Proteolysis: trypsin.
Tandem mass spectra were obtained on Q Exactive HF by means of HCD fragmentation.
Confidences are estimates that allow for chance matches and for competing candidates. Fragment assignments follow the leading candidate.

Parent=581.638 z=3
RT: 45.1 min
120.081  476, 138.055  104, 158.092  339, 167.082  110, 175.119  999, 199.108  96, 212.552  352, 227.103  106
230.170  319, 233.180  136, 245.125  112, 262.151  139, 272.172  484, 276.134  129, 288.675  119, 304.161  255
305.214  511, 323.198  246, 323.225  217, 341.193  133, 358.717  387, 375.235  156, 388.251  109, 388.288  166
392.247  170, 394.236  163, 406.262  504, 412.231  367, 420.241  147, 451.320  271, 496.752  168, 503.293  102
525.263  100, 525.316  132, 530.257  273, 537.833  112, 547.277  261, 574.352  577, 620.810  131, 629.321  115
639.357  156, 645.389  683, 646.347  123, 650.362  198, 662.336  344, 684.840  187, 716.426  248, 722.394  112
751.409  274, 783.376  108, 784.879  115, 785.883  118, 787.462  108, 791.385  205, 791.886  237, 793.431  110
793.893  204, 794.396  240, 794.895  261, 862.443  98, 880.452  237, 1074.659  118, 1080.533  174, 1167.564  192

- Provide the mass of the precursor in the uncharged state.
  1741.892 Da, found by subtracting 1.00728 from the m/z and multiplying the difference by 3.

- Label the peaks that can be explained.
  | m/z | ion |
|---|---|
| 175.119 | y1 +R |
| 262.151 | y2 +S |
| 375.235 | y3 +L |
| 503.293 | y4 +Q |
| 650.362 | y5 +F |
| 751.409 | y6 +T |
| 880.452 | y7 +E |
| 1080.533 | y9 +AE |
| 1167.564 | y10 +S |
| 662.336 | y11^2+ +R |
| 420.241 | b1 +(tmtpro)-D |
| 288.675 | b2^2+ +R |
| 496.752 | b6^2+ |
| 547.277 | b7^2+ +T |
| 620.810 | b8^2+ +F |
| 684.840 | b9^2+ +Q |
| 158.092 | y1-NH3 |
| 245.125 | y2-NH3 |
| 862.443 | y7-H2O |
| 646.347 | b3-NH3 |
| 392.247 | a1 |
| 120.081 | imm. F |
| 305.214 | cleaved tag |

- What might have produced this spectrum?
  (tmtpro)-DRSAEETFQLSR
Assignment confidence: 99%

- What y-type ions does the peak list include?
  y1, y2, y3, y4, y5, y6, y7, y9, y10 and y11.